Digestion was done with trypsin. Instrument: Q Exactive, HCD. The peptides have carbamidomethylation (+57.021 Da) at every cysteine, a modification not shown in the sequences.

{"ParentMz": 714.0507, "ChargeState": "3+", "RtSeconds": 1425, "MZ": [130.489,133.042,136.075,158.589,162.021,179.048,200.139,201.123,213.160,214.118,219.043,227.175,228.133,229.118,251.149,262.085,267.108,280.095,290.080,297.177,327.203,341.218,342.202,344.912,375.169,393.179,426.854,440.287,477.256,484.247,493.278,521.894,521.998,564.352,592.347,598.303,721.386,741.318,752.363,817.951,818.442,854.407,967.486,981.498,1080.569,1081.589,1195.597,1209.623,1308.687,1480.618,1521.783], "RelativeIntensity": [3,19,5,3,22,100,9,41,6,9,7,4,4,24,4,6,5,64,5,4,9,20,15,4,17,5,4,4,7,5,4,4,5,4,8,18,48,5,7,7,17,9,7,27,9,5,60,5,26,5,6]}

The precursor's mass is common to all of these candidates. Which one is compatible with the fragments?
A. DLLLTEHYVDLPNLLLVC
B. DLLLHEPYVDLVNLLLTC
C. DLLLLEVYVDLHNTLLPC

The answer is B. b and y ions with a match: 3 for A, 14 for B and 6 for C.

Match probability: 99%
Matched peaks: {"C(cam) immonium": 133.04, "Y immonium": 136.08, "y1": 179.05, "NL-CO internal": 200.14, "a2": 201.12, "LV internal": 213.16, "VN internal": 214.12, "LL internal": 227.18, "NL internal": 228.13, "b2": 229.12, "LH internal": 251.15, "y2-H2O": 262.09, "HE internal": 267.11, "y2": 280.10, "LVN internal": 327.20, "NLL internal": 341.22, "b3": 342.20, "y3-H2O": 375.17, "y3": 393.18, "LVNL internal": 440.29, "LLHE internal": 493.28, "a5": 564.35, "b5": 592.35, "b10++": 598.30, "b6": 721.39, "b7": 818.44, "b8": 981.50, "b9": 1080.57, "b10": 1195.60, "b11": 1308.69, "b13": 1521.78}